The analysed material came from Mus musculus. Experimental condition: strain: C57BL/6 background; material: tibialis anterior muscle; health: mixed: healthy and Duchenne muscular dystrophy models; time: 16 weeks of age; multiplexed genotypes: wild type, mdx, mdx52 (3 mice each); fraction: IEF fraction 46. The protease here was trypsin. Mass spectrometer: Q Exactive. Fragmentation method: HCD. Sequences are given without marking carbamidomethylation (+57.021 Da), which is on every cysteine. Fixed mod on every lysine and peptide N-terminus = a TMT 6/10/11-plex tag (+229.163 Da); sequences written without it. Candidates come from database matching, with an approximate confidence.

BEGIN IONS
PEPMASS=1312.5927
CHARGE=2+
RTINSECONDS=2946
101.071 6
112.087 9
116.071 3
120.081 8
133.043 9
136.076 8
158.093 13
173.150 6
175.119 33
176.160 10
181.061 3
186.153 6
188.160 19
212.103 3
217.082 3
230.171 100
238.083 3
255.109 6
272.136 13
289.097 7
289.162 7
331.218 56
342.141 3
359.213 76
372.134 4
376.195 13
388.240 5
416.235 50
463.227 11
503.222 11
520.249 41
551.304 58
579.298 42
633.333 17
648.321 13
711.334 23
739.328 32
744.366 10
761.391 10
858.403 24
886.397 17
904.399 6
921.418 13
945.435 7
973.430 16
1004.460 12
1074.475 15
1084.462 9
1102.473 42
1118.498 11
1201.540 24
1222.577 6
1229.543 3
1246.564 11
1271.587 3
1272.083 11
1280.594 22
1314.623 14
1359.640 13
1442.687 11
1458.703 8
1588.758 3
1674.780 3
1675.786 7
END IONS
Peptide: EGYCFSEVLQNM[Oxidation]CQIGSSNR (0.99)
Modified residues: oxidation on M12
Molecular formula: C105[13C]4H171N30[15N]O38S3
Calculated mass: 2623.1668 Da
Precursor mass error: +1.5 ppm
Share of listed intensity explained: 89%
Bonds covered: 18 of 19
From protein: Fibrillin-1 (Fbn1, Q61554)
Location: 2338-2357
Order not fixed by the main ion series: N11-M12
Peak labels:
230.171 whole tag
359.213 b1
551.304 a3
331.218 a1
416.235 b2
579.298 b3
1102.473 b7
520.249 y5
175.119 y1
739.328 b4
858.403 a5
1201.540 b8
711.334 a4
1280.594 precursor-CH4SO++
633.333 y6
886.397 b5
973.430 b6
1074.475 a7
1314.623 b9
921.418 y8
272.136 y2-NH3
376.195 y3
158.093 y1-NH3
1359.640 y12-CH4SO
1004.460 y9-CH4SO
1118.498 y10-CH4SO
1442.687 b10
463.227 y4
503.222 y5-NH3
1246.564 y11-CH4SO
761.391 y7
744.366 y7-NH3
133.043 C(cam) immonium
112.087 R-NH3 immonium
1084.462 b7-H2O
120.081 F immonium
136.076 Y immonium
289.162 y2
289.097 internal CQ
945.435 a6
904.399 y8-NH3
101.071 Q immonium
388.240 a2
217.082 internal SE
1674.780 y15-CH4SO